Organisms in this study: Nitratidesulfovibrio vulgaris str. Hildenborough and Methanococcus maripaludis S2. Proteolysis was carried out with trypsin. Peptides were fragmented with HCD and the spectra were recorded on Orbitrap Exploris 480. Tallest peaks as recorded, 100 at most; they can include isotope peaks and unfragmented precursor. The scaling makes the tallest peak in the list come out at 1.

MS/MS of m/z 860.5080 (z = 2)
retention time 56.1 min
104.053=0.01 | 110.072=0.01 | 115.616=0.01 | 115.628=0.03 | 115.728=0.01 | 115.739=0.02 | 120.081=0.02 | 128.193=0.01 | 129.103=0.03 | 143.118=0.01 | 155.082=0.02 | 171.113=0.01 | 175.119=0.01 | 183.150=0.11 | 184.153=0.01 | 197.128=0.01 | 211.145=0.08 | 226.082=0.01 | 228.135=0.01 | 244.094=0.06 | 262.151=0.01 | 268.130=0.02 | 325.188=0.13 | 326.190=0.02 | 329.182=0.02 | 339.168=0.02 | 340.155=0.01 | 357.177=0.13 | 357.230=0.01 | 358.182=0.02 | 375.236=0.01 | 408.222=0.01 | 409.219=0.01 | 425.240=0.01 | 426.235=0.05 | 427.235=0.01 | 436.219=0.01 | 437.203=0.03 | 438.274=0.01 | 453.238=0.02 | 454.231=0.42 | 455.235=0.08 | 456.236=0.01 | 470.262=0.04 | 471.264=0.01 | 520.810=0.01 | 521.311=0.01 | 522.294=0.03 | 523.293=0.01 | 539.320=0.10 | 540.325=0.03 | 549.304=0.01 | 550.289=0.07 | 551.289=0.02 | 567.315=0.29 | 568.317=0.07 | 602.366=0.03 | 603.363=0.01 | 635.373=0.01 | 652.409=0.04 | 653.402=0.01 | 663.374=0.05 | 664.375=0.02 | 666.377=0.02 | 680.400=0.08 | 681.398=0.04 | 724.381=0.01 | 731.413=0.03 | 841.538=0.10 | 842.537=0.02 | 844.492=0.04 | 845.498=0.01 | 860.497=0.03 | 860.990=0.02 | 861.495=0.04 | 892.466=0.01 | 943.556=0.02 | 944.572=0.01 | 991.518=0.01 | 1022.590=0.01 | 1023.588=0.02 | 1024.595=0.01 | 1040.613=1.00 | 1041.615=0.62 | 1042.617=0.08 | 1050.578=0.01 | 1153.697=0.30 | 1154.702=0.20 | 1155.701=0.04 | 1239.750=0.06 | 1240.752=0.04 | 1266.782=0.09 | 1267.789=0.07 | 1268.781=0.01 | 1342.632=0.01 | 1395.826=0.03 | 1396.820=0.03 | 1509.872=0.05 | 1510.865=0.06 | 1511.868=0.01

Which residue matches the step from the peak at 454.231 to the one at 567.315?
Observed 113.084, residue mass 113.084, matched to leucine or isoleucine (L/I).

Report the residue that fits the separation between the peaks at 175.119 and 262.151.
A residue mass of 87.032, that of serine (S), matches the observed gap of 87.032.

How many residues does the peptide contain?
It contains 15 residues.

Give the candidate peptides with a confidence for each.
PLNEIIPVIENLISR, very strong

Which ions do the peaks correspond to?
y1 175.12 | y2 262.15 | y3 375.24 | y5 602.37 | y6 731.41 | y7 844.49 | y8 943.56 | y9 1040.61 | y9++ 520.81 | y10 1153.70 | y11 1266.78 | y12 1395.83 | y13 1509.87 | b2 211.15 | b3 325.19 | b4 454.23 | b5 567.32 | b6 680.40 | y9-NH3 1023.59 | b4-H2O 436.22 | b4-NH3 437.20 | b5-H2O 549.30 | b5-NH3 550.29 | b6-NH3 663.37 | a2 183.15 | a4 426.24 | a5 539.32 | a6 652.41 | internal PV 197.13 | internal NE-H2O 226.08 | internal LN 228.14 | internal NE 244.09 | internal LNE-H2O 339.17 | internal LNE 357.18 | internal LNEI 470.26 | a2 13C 184.15 | b3 13C 326.19 | internal LNE 13C 358.18 | a4 13C 427.24 | b4 13C 455.24 | b4 13C2 456.24 | internal LNEI 13C 471.26 | y9++ 13C 521.31 | a5 13C 540.33 | b5-NH3 13C 551.29 | b5 13C 568.32 | b6-NH3 13C 664.38 | b6 13C 681.40 | y7 13C 845.50 | y9-NH3 13C 1024.60 | y9 13C 1041.62 | y9 13C2 1042.62 | y10 13C 1154.70 | y10 13C2 1155.70 | y11 13C 1267.79 | y12 13C 1396.82 | y13 13C 1510.87 | y13 13C2 1511.87